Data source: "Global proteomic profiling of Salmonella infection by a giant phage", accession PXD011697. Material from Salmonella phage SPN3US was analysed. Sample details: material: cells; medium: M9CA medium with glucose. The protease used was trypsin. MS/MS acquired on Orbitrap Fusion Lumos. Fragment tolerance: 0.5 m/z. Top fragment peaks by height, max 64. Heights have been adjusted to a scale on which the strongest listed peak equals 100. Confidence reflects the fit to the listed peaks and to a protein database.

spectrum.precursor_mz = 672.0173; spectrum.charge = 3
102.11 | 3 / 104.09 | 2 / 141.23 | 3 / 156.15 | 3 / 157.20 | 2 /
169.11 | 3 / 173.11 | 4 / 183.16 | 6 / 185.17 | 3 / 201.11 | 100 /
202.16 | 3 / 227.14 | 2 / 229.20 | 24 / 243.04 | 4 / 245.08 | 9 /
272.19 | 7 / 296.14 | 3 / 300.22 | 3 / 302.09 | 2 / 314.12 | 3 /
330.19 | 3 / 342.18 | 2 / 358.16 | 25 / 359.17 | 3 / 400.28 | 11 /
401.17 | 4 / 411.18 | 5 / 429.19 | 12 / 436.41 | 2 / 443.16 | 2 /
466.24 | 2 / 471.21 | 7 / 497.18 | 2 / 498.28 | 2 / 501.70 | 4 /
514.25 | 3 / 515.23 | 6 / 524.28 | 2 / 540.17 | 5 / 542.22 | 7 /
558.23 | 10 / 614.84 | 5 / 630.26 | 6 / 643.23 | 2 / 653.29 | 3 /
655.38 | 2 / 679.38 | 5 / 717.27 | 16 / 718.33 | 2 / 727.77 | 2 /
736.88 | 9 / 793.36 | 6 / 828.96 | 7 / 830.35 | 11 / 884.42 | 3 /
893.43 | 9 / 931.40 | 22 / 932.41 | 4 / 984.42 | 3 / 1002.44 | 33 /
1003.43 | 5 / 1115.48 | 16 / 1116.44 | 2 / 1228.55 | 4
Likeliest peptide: DIEALDELLATLSDDKPR
P(correct): 99%
PTMs: none
Elemental formula: C86H144N22O33
Matched intensity: 79%
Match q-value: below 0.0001
Measured neutral mass: 2013.030 Da
Assignments: a2 = 201.11 | b2 = 229.20 | y2 = 272.19 | a3 = 330.19 | b3 = 358.16 | y3 = 400.28 | b4-H2O = 411.18 | b4 = 429.19 | y8++ = 466.24 | y4-H2O = 497.18 | y9++ = 501.70 | a5 = 514.25 | y4 = 515.23 | b5-H2O = 524.28 | b5 = 542.22 | y10++ = 558.23 | y11++ = 614.84 | y5 = 630.26 | y12++ = 679.38 | y6 = 717.27 | y6 isotope = 718.33 | y13++ = 736.88 | y14++ = 793.36 | y15++ = 828.96 | y7 = 830.35 | y16++ = 893.43 | y8 = 931.40 | y8 isotope = 932.41 | y9 = 1002.44 | y9 isotope = 1003.43 | y10 = 1115.48 | y10 isotope = 1116.44 | y11 = 1228.55